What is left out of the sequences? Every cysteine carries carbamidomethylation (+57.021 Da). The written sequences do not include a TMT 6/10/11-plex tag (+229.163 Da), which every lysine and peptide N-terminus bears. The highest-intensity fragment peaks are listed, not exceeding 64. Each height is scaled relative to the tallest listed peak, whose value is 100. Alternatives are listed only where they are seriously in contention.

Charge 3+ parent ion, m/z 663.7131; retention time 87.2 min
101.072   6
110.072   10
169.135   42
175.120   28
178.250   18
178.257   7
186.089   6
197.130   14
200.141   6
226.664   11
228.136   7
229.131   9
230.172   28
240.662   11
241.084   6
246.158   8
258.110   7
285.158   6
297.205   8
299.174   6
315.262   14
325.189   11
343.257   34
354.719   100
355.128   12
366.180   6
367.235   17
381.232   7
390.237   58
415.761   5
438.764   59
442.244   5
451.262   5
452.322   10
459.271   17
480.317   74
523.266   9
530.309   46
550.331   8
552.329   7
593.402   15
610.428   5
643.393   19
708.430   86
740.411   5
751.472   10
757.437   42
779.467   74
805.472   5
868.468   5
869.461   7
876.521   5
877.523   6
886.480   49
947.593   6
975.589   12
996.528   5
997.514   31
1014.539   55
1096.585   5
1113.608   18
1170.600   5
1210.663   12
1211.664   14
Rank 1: IHLDAPVQENLANVAR, 0.99
PTMs: only the fixed ones
Molecular formula: C84[13C]4H146N25[15N]O26
Error: +8.5 ppm
Bond coverage: 14 of 15
Protein: Fructose-1,6-bisphosphatase (Dhaf_4837, B8FZ80)
Location: 139-154
Species: Desulfitobacterium hafniense
Neutral mass: 1988.117 Da
Residues whose order the peaks leave open: N13-V14
Fragment matches:
101.072   6 Q immonium
110.072   10 H immonium
169.135   42 internal PV-CO
175.120   28 y1
178.250   18 n/a
178.257   7 n/a
186.089   6 internal AN
197.130   14 internal PV
200.141   6 internal VQ-CO
226.664   11 n/a
228.136   7 internal VQ
229.131   9 y2-NH3
230.172   28 whole tag
240.662   11 b2++
241.084   6 n/a
246.158   8 y2
258.110   7 internal QE
285.158   6 internal ANV
297.205   8 b3++
299.174   6 internal NLA
315.262   14 a1
325.189   11 internal PVQ
343.257   34 b1
354.719   100 b4++
355.128   12 n/a
366.180   6 internal HLD
367.235   17 n/a
381.232   7 b5-H2O++
390.237   58 b5++
415.761   5 n/a
438.764   59 b6++
442.244   5 y4-NH3
451.262   5 n/a
452.322   10 a2
459.271   17 y4
480.317   74 b2
523.266   9 n/a
530.309   46 y5
550.331   8 n/a
552.329   7 b8++
593.402   15 b3
610.428   5 n/a
643.393   19 y6
708.430   86 b4
740.411   5 y7-NH3
751.472   10 a5
757.437   42 y7
779.467   74 b5
805.472   5 n/a
868.468   5 y8-H2O
869.461   7 y8-NH3
876.521   5 b6
877.523   6 n/a
886.480   49 y8
947.593   6 a7
975.589   12 b7
996.528   5 y9-H2O
997.514   31 y9-NH3
1014.539   55 y9
1096.585   5 y10-NH3
1113.608   18 y10
1170.600   5 n/a
1210.663   12 y11
1211.664   14 y11 13C

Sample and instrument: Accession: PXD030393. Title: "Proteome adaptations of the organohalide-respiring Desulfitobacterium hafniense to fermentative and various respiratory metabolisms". Species: Desulfitobacterium hafniense DCB-2. Experimental condition: strain: DCB-2; material: cells; extract: OFF-Gel peptide fraction; fraction: 03. Protein digestion was performed with trypsin. Run on Orbitrap Fusion Lumos, fragmented with HCD.